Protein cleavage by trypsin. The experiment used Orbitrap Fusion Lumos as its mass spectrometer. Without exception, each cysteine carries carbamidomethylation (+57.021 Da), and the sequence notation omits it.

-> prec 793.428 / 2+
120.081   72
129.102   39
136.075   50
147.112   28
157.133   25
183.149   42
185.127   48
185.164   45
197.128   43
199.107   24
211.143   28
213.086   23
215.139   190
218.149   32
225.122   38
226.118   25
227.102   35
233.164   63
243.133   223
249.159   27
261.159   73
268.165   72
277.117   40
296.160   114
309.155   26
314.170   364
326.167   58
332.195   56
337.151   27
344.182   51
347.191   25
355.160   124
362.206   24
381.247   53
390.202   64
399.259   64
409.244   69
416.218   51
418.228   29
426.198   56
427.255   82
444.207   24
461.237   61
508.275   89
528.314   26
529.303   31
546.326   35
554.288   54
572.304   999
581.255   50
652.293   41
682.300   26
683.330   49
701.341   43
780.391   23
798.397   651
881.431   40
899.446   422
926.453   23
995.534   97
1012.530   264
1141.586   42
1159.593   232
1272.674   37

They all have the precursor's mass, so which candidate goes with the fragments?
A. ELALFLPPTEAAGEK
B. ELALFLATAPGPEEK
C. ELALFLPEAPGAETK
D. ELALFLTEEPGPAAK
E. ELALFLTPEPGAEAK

Chosen: E (ELALFLTPEPGAEAK).

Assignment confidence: 0.99
Matched peaks: 572.304 (y6) | 798.397 (y8) | 899.446 (y9) | 314.170 (b3) | 1012.530 (y10) | 1159.593 (y11) | 243.133 (b2) | 215.139 (a2) | 355.160 (EPGA internal) | 296.160 (b3-H2O) | 427.255 (b4) | 261.159 (LF internal) | 120.081 (F immonium) | 409.244 (b4-H2O) | 399.259 (a4) | 233.164 (LF-CO internal) | 426.198 (PGAEA internal) | 332.195 (ALF internal) | 554.288 (y6-H2O) | 581.255 (PEPGAE internal) | 683.330 (y7-H2O) | 185.127 (LA internal) | 701.341 (y7) | 1141.586 (y11-H2O) | 881.431 (y9-H2O) | 129.102 (y1-H2O) | 225.122 (b2-H2O) | 1272.674 (y12) | 227.102 (PE internal) | 218.149 (y2) | 418.228 (y4) | 147.112 (y1) | 226.118 (PGA internal) | 347.191 (y3) | 157.133 (LA-CO internal) | 362.206 (FLT internal) | 199.107 (TP internal) | 780.391 (y8-H2O)